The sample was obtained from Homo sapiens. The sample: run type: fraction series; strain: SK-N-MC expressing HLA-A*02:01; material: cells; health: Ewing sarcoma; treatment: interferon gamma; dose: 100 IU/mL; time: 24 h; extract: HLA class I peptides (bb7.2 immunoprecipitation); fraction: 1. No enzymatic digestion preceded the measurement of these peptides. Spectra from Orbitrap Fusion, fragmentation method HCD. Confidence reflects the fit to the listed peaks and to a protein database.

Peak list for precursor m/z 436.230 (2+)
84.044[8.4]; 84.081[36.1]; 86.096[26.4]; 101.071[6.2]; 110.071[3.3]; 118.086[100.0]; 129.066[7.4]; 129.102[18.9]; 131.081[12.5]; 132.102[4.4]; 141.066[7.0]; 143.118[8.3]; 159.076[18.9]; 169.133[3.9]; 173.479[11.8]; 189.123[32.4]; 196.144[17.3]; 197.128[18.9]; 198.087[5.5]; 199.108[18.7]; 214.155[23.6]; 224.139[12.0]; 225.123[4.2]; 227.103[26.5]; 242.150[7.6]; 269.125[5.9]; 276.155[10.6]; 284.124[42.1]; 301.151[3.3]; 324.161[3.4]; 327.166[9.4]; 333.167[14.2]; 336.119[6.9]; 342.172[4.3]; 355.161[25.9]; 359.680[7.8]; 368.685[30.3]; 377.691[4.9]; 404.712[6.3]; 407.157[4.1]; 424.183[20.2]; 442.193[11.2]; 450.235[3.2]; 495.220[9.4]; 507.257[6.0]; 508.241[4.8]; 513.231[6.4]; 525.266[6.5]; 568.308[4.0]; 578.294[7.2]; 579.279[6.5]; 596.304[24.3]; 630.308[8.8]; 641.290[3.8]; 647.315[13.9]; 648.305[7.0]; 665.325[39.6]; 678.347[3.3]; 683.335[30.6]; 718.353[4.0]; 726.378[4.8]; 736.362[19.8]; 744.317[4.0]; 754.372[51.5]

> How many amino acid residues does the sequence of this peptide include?
Peptide length = 9 residues.

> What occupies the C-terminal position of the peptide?
That is valine (V).

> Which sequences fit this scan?
QLPEGASAV (near certain, 99%)

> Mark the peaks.
imm E-H2O at 84.044 | imm L/I at 86.096 | a1 at 101.071 | y1 at 118.086 | int(GA) at 129.066 | int(AS-CO) at 131.081 | int(AS-H2O) at 141.066 | int(AS) at 159.076 | y2 at 189.123 | int(PE-CO) at 199.108 | a2 at 214.155 | b2-H2O at 224.139 | b2-NH3 at 225.123 | int(PE) at 227.103 | b2 at 242.150 | y3 at 276.155 | int(PEG) at 284.124 | int(PEGA) at 355.161 | int(PEGAS) at 442.193 | b4-H2O at 450.235 | b5-H2O at 507.257 | b5-NH3 at 508.241 | int(PEGASA) at 513.231 | b5 at 525.266 | a6 at 568.308 | b6-H2O at 578.294 | b6-NH3 at 579.279 | b6 at 596.304 | y7 at 630.308 | b7-H2O at 665.325 | b7 at 683.335 | a8 at 726.378 | b8-H2O at 736.362 | b8 at 754.372

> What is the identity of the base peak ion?
It is y1 at m/z 118.086: the last residue (V), charge 1+.

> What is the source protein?
Charged multivesicular body protein 1a (CHMP1A, Q9HD42), residues 167 to 175.

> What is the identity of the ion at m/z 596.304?
m/z: 596.304 | Ion: b6 | Description: the first 6 residues (QLPEGA), charge 1+

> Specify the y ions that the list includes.
y1, y2, y3 and y7.